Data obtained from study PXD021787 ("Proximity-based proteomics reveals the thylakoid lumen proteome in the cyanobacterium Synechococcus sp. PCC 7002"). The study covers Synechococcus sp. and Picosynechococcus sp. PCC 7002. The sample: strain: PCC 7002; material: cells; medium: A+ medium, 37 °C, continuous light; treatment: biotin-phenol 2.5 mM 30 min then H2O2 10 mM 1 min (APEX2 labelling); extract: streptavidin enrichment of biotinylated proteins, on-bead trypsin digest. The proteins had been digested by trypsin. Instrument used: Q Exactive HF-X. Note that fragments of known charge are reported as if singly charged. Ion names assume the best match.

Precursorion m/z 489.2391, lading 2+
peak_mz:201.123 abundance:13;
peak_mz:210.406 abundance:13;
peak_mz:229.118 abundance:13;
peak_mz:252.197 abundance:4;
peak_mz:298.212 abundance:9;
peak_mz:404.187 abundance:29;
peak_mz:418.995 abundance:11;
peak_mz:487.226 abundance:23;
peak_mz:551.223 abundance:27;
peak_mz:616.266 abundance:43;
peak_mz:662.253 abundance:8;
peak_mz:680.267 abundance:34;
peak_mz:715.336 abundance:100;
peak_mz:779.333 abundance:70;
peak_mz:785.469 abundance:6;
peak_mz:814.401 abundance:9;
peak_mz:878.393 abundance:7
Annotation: 404.187 y4+; 551.223 y5+ +M[+15.9949]; 680.267 y6+ +E; 779.333 y7+ +V; 878.393 y8+ +V; 298.212 b3+ +VVV; 487.226 y5-CH4SO+; 616.266 y6-CH4SO+; 662.253 y6-H2O+; 715.336 y7-CH4SO+; 814.401 y8-CH4SO+; 201.123 int VE-CO; 229.118 int VE
Peptide call: VVVEM[+15.9949]GGDR
Confidence in the match: 99%
PTMs: oxidation on M5
Monoisotopic mass: 976.4648 Da
Mass error: -1.2 ppm
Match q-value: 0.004
Residues the ladder does not order: G6-R9